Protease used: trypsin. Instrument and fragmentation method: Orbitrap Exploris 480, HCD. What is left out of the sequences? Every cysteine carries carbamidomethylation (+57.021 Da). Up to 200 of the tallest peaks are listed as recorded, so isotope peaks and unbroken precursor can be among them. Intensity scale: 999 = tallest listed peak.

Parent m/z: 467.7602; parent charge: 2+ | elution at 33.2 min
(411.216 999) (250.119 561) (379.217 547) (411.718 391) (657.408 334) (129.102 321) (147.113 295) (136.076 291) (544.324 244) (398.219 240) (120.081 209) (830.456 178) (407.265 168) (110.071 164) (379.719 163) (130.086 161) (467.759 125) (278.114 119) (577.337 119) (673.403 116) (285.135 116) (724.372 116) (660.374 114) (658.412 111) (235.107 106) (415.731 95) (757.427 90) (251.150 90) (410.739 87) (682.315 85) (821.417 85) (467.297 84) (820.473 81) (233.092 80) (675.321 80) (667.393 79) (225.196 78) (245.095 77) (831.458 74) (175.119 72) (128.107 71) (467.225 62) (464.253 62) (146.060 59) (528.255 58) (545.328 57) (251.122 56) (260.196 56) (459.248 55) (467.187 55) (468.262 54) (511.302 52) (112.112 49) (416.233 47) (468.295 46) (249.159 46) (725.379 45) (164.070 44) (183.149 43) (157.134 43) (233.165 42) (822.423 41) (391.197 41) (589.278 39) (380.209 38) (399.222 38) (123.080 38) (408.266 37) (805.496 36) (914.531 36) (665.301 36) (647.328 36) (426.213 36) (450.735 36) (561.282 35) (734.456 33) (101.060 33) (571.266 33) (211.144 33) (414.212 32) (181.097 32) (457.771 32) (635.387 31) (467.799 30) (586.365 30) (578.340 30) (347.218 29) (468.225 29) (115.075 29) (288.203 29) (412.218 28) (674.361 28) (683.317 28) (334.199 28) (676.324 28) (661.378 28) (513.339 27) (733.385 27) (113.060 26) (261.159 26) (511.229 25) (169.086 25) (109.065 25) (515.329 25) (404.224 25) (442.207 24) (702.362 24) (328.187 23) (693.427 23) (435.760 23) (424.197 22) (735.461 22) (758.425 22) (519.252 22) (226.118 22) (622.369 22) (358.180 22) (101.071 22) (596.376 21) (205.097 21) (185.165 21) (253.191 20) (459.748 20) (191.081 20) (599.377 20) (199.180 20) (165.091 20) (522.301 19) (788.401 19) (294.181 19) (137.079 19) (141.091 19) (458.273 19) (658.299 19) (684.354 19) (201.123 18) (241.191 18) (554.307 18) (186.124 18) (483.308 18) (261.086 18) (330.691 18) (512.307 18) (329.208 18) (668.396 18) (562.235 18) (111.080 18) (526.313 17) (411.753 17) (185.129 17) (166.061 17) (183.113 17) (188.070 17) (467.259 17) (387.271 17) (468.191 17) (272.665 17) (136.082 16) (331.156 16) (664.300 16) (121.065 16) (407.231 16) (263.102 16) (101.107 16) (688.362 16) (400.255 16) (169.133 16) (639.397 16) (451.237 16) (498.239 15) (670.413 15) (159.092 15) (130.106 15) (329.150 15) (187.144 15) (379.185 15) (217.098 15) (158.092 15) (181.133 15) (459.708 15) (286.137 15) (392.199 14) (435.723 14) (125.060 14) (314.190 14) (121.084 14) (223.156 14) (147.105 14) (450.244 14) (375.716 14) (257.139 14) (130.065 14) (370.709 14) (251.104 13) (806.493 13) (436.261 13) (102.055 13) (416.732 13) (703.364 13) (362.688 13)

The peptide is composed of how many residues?
Number of residues: 8.

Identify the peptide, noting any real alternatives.
IPM[Oxidation]LGM[Oxidation]IK - 99%

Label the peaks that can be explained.
411.216 y7^2, 379.217 y7-64^2, 411.718 y7^2 M+1, 129.102 y1-18, 147.113 y1, 407.265 b4-64, 379.719 y7-64^2 M+1, 130.086 y1-17, 467.759 p^2, 577.337 y5, 724.372 y6, 660.374 y6-64, 757.427 y7-64, 675.321 b6, 464.253 y4, 260.196 y2, 459.248 p-17^2, 725.379 y6 M+1, 183.149 a2, 408.266 b4-64 M+1, 647.328 a6, 211.144 b2, 578.340 y5 M+1, 412.218 y7^2 M+2, 676.324 b6 M+1, 661.378 y6-64 M+1, 513.339 y5-64, 435.760 p-64^2, 758.425 y7-64 M+1, 358.180 b3, 459.748 p-17^2 M+1, 788.401 b7, 294.181 b3-64, 330.691 y6-64^2, 562.235 internal PM[Oxidation]LGM[Oxidation], 407.231 y3, 101.107 imm K, 400.255 y4-64, 130.106 y1-18 M+1, 436.261 p-64^2 M+1, 362.688 y6^2

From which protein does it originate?
Cyclase (C0Q91_24950, D6AWY2, Streptomyces albidoflavus), residues 116 to 123 (other genes whose proteins hold it: 1).

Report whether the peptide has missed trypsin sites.
None.

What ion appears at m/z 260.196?
At m/z 260.196: y2, corresponding to the last 2 residues (IK), charge 1+.

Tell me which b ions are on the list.
b2, b3, b6 and b7.